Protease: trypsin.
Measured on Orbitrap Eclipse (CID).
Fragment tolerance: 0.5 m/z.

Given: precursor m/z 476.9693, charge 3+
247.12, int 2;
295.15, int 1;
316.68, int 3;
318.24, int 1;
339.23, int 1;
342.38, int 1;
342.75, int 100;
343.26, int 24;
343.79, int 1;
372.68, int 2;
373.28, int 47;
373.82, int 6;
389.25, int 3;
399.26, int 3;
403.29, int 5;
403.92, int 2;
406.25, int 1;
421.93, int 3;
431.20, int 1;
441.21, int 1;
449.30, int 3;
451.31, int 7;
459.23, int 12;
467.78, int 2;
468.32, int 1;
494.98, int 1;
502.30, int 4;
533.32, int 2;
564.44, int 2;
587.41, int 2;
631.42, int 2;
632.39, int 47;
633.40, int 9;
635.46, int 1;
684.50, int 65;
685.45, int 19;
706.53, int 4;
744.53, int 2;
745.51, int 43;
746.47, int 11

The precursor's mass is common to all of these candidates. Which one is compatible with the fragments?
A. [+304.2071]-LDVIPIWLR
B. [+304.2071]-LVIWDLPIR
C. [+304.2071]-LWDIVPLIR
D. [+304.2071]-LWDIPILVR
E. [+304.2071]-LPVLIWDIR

[+304.2071]-LDVIPIWLR, option A.

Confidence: 98%
Peak assignments: y4 at 587.41, y5 at 684.50, y5++ at 342.75, y6++ at 399.26, b3 at 632.39, b4 at 745.51, b4++ at 373.28, b5++ at 421.93, b3 isotope at 633.40, y5 isotope at 685.45, b4 isotope at 746.47